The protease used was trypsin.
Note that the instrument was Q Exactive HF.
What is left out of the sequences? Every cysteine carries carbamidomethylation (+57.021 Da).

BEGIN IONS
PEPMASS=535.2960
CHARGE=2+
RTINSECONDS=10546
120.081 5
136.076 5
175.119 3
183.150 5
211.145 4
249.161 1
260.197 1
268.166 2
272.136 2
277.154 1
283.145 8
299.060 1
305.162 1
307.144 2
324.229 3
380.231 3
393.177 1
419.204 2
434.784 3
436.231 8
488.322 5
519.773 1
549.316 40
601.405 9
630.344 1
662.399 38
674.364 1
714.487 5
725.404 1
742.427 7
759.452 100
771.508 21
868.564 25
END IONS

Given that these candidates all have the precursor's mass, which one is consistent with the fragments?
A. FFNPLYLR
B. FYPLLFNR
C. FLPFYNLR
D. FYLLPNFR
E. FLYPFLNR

B fits best. Matched b and y ions stand at 1 for A, 6 for B, 1 for C, 4 for D and 2 for E.

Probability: 99%
Fragment annotation: y6 759.452, y4 549.316, y5 662.399, y3 436.231, a2 283.145, y6-NH3 742.427, imm. Y 136.076, imm. F 120.081, PL-CO internal 183.150, PL internal 211.145, y1 175.119, y6 2+ 380.231, PLL internal 324.229, y2-NH3 272.136, y3-NH3 419.204
Another precursor seems to contribute: VTPGLLLSLR (2+), giving y4 488.322, y5 601.405, y6 714.487, y7 771.508, y8 868.564